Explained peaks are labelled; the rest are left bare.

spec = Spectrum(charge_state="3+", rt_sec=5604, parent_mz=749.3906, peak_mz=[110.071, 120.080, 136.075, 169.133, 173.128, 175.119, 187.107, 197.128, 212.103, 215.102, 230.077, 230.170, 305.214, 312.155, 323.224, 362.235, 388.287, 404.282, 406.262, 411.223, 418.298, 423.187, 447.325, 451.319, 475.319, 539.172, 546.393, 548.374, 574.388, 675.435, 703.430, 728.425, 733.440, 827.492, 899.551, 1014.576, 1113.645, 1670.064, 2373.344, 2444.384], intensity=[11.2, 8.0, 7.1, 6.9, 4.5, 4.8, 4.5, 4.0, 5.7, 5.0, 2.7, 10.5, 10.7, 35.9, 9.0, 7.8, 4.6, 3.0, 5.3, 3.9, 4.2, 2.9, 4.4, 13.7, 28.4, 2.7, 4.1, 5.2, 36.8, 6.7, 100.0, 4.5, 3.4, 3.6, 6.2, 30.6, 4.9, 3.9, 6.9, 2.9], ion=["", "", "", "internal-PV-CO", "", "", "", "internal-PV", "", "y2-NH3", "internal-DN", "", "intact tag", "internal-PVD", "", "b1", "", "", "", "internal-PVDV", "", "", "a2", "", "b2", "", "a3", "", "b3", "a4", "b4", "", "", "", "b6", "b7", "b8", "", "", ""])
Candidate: [+304.2071]-GLVEPVDVVDNADGTQTVN
Match probability: 85%
Other possibilities: other (confidence 15%)
Calculated monoisotopic mass: 2245.1399 Da
Share of listed intensity explained: 69%
Bond coverage: 7 of 18
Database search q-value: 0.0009
From protein: Filamin-A (Flna, Q8BTM8)
Position in protein: 1492-1510
Specificity: one end was not made by the enzyme

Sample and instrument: Source organism: Mus musculus. Sample conditions: material: chondrocytes; extract: total protein (unenriched); fraction: 01. For digestion, trypsin was used. Acquired on Orbitrap Fusion Lumos.